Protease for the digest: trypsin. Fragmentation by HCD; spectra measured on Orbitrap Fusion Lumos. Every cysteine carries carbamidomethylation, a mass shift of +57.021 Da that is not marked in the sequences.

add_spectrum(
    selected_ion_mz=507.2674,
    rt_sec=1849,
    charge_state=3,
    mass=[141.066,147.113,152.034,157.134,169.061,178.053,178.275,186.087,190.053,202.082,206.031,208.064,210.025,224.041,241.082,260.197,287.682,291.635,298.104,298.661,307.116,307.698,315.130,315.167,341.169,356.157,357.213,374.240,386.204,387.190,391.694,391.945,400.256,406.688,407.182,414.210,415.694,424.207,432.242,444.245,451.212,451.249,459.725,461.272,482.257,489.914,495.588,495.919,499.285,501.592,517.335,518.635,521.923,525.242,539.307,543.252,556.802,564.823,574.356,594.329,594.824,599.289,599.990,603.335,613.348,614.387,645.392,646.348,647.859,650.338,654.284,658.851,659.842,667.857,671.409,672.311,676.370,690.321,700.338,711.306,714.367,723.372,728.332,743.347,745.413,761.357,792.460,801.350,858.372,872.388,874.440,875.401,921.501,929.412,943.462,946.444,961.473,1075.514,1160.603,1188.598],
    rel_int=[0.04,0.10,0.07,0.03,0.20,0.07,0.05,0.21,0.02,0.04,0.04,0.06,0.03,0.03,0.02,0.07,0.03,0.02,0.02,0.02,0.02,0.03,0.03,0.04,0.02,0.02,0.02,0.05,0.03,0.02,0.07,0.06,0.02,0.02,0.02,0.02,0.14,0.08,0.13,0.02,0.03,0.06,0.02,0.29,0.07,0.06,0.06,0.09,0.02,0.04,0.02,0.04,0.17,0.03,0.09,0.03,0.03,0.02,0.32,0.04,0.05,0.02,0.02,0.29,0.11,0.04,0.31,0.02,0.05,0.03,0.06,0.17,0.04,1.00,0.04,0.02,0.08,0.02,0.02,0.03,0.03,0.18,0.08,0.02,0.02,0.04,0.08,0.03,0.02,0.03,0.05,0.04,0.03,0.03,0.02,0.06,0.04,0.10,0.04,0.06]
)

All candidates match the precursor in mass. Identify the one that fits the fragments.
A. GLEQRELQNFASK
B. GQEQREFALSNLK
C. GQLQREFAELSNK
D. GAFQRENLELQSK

Select B (GQEQREFALSNLK). The matched b and y ions number 1 for A, 18 for B, 4 for C and 1 for D.

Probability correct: 99%
Peak annotations: 147.11 [y1+], 260.20 [y2+], 374.24 [y3+], 461.27 [y4+], 574.36 [y5+], 287.68 [y5++], 645.39 [y6+], 792.46 [y7+], 921.50 [y8+], 539.31 [y9++], 603.34 [y10++], 667.86 [y11++], 186.09 [b2+], 315.13 [b3+], 599.29 [b5+], 728.33 [b6+], 875.40 [b7+], 946.44 [b8+], 357.21 [y3-NH3+], 444.25 [y4-NH3+], 594.33 [y10-H2O++], 594.82 [y10-NH3++], 658.85 [y11-H2O++], 723.37 [y12-NH3++], 169.06 [b2-NH3+], 298.10 [b3-NH3+], 291.64 [b5-NH3++], 711.31 [b6-NH3+], 356.16 [b6-NH3++], 858.37 [b7-NH3+], 929.41 [b8-NH3+], 700.34 [a6+], 501.59 [precursor-NH3+++], 202.08 [internal-SN], 315.17 [internal-LSN], 386.20 [internal-ALSN], 414.21 [internal-EQR], 543.25 [internal-EQRE]